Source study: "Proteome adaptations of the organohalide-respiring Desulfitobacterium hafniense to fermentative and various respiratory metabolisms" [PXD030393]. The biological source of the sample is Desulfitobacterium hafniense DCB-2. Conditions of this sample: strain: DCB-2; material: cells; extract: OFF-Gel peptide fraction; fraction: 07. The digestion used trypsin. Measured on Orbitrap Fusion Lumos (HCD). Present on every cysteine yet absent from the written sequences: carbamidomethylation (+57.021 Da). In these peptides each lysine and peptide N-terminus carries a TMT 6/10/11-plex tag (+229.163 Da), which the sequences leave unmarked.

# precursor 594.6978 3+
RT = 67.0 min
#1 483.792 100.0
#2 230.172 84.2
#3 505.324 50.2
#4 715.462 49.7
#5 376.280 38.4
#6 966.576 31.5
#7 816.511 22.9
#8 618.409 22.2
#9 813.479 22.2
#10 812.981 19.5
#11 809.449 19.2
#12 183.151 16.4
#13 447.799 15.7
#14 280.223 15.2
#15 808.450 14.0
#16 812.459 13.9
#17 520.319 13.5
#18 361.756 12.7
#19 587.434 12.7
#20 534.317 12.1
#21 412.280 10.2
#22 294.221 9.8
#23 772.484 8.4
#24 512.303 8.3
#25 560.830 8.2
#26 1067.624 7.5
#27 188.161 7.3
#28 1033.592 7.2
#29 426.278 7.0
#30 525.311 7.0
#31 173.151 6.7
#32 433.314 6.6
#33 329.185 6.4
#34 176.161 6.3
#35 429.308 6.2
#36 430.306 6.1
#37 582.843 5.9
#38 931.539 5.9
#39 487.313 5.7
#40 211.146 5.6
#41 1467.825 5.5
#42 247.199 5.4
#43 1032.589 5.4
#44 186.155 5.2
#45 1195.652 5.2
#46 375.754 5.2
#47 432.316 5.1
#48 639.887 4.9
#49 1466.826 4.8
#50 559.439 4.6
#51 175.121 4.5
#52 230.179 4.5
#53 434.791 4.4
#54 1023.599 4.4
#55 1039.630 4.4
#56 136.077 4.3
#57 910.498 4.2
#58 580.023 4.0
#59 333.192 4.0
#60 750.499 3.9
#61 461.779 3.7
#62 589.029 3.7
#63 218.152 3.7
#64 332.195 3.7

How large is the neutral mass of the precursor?
1781.072 Da, found by subtracting 1.00728 from the m/z and multiplying the difference by 3.

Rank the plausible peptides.
#1 KYTDTPIEK (confidence 99%)

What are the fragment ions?
immonium Y at 136.077; internal-PI-CO at 183.151; internal-PI at 211.146; cleaved tag at 230.172; b1^2 at 294.221; b2^2 at 375.754; y1 at 376.280; b3^2 at 426.278; b4^2 at 483.792; y2-H2O at 487.313; y2 at 505.324; b5-H2O^2 at 525.311; b5^2 at 534.317; a1 at 559.439; b6^2 at 582.843; b1 at 587.434; y3 at 618.409; y4 at 715.462; b2 at 750.499; y5 at 816.511; y6 at 931.539; b4 at 966.576; y7 at 1032.589; a5 at 1039.630; b5 at 1067.624; y8 at 1195.652

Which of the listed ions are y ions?
y1, y2, y3, y4, y5, y6, y7 and y8.

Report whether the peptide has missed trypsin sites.
Yes, 1: after K1.